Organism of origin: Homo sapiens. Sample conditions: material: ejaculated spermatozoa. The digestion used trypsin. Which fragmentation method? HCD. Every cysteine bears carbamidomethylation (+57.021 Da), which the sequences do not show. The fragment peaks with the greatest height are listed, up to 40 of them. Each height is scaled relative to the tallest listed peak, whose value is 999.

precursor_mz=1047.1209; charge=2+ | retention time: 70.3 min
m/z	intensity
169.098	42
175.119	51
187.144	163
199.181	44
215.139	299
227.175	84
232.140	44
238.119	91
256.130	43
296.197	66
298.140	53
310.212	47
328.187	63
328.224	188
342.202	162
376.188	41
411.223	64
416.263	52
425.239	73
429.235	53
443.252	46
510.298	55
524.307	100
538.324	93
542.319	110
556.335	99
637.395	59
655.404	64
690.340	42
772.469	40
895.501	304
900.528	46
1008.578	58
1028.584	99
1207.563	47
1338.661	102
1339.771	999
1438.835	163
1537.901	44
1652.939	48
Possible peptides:
1. TLLLDVVPTIQQTAALALGR (99%)
Mods: none; Elemental formula: C94H165N25O28; Theoretical neutral mass: 2092.2256 Da; Precursor error: +0.8 ppm; Order not shown by the fragments: T1-L2, P8-I10, T13-L16, A17-L18
Peak labels:
ion	m/z
y1	175.119
a2	187.144
int. LL-28	199.181
b2	215.139
int. LL	227.175
y2	232.140
int. VVP	296.197
b3-18	310.212
int. LDV	328.187
b3	328.224
int. LLD	342.202
int. DVVP	411.223
y4	416.263
b5-18	538.324
b5	556.335
b6-18	637.395
b6	655.404
y8	772.469
y9	900.528
y10	1028.584
y13	1339.771
y14	1438.835
y15	1537.901
y16	1652.939